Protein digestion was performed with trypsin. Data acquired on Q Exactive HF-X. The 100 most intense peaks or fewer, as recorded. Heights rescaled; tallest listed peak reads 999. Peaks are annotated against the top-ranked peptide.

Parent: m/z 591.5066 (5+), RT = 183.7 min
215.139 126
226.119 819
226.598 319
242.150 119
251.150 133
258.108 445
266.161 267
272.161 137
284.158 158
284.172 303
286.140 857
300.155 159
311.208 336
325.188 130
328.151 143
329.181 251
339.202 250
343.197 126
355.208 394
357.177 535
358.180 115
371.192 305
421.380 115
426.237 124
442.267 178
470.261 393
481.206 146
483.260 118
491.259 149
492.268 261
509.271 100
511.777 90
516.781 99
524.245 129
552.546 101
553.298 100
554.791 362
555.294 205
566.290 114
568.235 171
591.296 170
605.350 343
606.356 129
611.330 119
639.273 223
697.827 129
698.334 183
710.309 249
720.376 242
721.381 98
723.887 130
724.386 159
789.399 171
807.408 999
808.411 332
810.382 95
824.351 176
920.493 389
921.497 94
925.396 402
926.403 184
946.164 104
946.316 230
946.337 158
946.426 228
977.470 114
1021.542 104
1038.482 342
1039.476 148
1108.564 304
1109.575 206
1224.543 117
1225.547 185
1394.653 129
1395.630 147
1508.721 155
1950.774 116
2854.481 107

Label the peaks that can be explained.
284.172 = y2, 355.208 = y3, 492.268 = y4, 605.350 = y5, 720.376 = y6, 807.408 = y7, 920.493 = y8, 1021.542 = y9, 1108.564 = y10, 554.791 = y10^2, 611.330 = y11^2, 723.887 = y14^2, 286.140 = b3, 357.177 = b4, 470.261 = b5, 1394.653 = b14, 697.827 = b14^2, 266.161 = y2-H2O, 789.399 = y7-H2O, 553.298 = b6-H2O, 329.181 = a4, 442.267 = a5, 215.139 = LT internal, 226.119 = PGA internal, 242.150 = GAL internal, 251.150 = HL internal, 258.108 = ADA internal, 272.161 = ALS internal, 300.155 = DAL internal, 339.202 = LPGA internal, 371.192 = ADAL internal, 426.237 = PGALS internal, 481.206 = HLDD internal, 358.180 = b4 13C, 555.294 = y10^2 13C, 606.356 = y5 13C, 698.334 = b14^2 13C, 721.381 = y6 13C, 724.386 = y14^2 13C, 808.411 = y7 13C, 921.497 = y8 13C, 1109.575 = y10 13C

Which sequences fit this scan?
1) VADALTNAASHLDDLPGALSTLSDLHAHK	confident

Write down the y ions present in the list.
y2, y3, y4, y5, y6, y7, y8, y9, y10, y11 and y14.

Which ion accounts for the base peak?
The peak at m/z 807.408 is assigned to y7, which represents the last 7 residues (SDLHAHK), charge 1+.

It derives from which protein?
Hemoglobin alpha, adult chain 3 (Hba-a1, A0A0A0MP82), residues 65 to 93; number of other genes with the same peptide: 1.

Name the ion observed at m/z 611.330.
You are looking at y11^2 at m/z 611.330, which corresponds to the last 11 residues (LSTLSDLHAHK), charge 2+.